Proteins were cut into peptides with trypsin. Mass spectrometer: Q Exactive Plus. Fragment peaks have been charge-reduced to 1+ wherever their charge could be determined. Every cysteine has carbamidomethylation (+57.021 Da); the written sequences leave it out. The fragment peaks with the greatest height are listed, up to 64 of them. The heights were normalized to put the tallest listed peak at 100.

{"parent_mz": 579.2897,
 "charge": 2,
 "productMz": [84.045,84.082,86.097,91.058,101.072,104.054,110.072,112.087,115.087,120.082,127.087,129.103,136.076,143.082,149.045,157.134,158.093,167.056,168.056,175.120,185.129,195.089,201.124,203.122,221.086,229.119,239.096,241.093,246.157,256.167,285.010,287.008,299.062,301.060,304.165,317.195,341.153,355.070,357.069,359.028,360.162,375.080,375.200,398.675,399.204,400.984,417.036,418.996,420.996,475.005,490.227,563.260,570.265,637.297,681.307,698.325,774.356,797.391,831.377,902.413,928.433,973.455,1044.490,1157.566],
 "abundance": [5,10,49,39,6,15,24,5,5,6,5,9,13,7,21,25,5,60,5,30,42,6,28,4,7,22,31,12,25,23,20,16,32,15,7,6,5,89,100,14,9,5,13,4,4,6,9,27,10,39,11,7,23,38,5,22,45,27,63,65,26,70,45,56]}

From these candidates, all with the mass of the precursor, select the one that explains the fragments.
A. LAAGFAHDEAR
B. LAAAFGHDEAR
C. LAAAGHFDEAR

Candidate C. Matched b and y ions per candidate: 10 for A, 10 for B and 12 for C.

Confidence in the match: 99%
Peaks accounted for:
- 175.120: y1 +R
- 246.157: y2 +A
- 375.200: y3 +E
- 490.227: y4 +D
- 637.297: y5 +F
- 774.356: y6 +H
- 831.377: y7 +G
- 902.413: y8 +A
- 973.455: y9 +A
- 1044.490: y10 +A
- 185.129: b2 +LA
- 256.167: b3 +A
- 158.093: y1-NH3
- 157.134: a2
- 84.045: E-H2O immonium
- 86.097: L/I immonium
- 110.072: H immonium
- 112.087: R-NH3 immonium
- 120.082: F immonium